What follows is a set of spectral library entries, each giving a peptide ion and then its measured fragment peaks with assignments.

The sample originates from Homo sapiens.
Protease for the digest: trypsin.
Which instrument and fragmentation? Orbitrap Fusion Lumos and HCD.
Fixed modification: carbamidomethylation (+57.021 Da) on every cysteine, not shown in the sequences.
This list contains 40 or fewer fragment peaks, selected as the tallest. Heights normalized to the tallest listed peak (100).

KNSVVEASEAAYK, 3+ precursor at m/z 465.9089
129.1022 = 100 = y(1)-H2O
130.0855 = 58 = y(1)-NH3
136.0758 = 85 = imm. Y
147.1138 = 54 = y(1)
155.0940 = 34
178.2687 = 80
187.1084 = 70 = int(SV)
236.7665 = 47
243.1438 = 40 = b(2)
310.1764 = 76 = y(2)
356.9894 = 34
381.2153 = 54 = y(3)
427.0651 = 37
429.2468 = 55 = b(4)
452.2535 = 100 = y(4)
528.3148 = 45 = b(5)
593.3147 = 95
P(correct): 99%

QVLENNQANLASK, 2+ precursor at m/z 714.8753
129.1023 = 22 = y(1)-H2O
130.0860 = 8 = y(1)-NH3
147.1128 = 17 = y(1)
155.1176 = 9
182.1290 = 28
183.1130 = 52
200.1395 = 100 = a(2)
210.1240 = 26 = b(2)-H2O
215.1393 = 6 = int(LE-CO)
216.1350 = 9 = y(2)-H2O
226.0821 = 7
228.1345 = 55 = b(2)
234.1454 = 44 = y(2)
243.1346 = 19 = int(LE)
305.1826 = 35 = y(3)
323.2095 = 9 = b(3)-H2O
324.1927 = 13 = b(3)-NH3
341.2188 = 11 = b(3)
418.2665 = 18 = y(4)
428.1884 = 7 = int(NNQA)
452.2518 = 9 = b(4)-H2O
532.3107 = 27 = y(5)
603.3481 = 33 = y(6)
697.3643 = 7
705.8716 = 19 = precursor-H2O++
731.4081 = 14 = y(7)
767.3392 = 9
808.3937 = 8 = b(7)-H2O
845.4498 = 21 = y(8)
879.4290 = 9 = b(8)-H2O
880.4255 = 9 = b(8)-NH3
897.4399 = 6 = b(8)
942.4747 = 11 = y(9)-NH3
959.4916 = 44 = y(9)
993.4760 = 16 = b(9)-H2O
1070.5275 = 10 = y(10)-H2O
1071.5190 = 17
1088.5372 = 36 = y(10)
1106.5696 = 7 = b(10)-H2O
1201.6204 = 43 = y(11)
P(correct): 99%